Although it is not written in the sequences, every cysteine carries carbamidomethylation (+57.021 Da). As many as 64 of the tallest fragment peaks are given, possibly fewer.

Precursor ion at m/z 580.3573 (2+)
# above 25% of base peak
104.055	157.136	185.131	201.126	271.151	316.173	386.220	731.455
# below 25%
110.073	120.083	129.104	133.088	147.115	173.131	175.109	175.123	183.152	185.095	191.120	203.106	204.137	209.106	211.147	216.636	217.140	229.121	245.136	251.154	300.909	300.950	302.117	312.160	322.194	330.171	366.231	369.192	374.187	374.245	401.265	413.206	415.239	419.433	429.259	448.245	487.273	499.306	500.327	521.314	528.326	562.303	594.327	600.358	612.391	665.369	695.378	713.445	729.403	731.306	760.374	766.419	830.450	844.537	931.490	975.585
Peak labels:
| m/z | ion |
|---|---|
| 147.115 | y(1) +K |
| 204.137 | y(2) +G |
| 374.245 | y(4) +GI |
| 521.314 | y(5) +F |
| 731.455 | y(7) +PI |
| 366.231 | y(7)²⁺ |
| 844.537 | y(8) +I |
| 975.585 | y(9) +M |
| 185.131 | b(2) +AL |
| 316.173 | b(3) +M |
| 429.259 | b(4) +I |
| 129.104 | y(1)-H2O |
| 157.136 | a(2) |
| 401.265 | a(4) |
| 183.152 | int(IP-CO) |
| 211.147 | int(IP) |
| 217.140 | int(LM-CO) |
| 245.136 | int(LM) |
| 415.239 | int(PIFG) |
| 528.326 | int(PIFGI) |
| 104.055 | immonium M |
| 120.083 | immonium F |
ID: ALMIPIFGIGK
Confidence in the match: 0.99
Also possible: none in contention
Mods: none
Formula: C56H94N12O12S
Monoisotopic mass: 1158.6835 Da
Share of listed intensity explained: 57%
Backbone bonds with an ion: 7 of 10
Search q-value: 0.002
Taxon: Carnobacterium divergens
Order taken from the database: A1-L2, P5-I6, G8-I9

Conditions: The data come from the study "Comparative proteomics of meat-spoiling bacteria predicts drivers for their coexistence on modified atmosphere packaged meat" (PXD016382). Sample conditions: material: bacterial cells; medium: meat simulation medium; time: exponential growth phase. Protease for the digest: trypsin. Spectra from Q Exactive HF-X, fragmentation method HCD.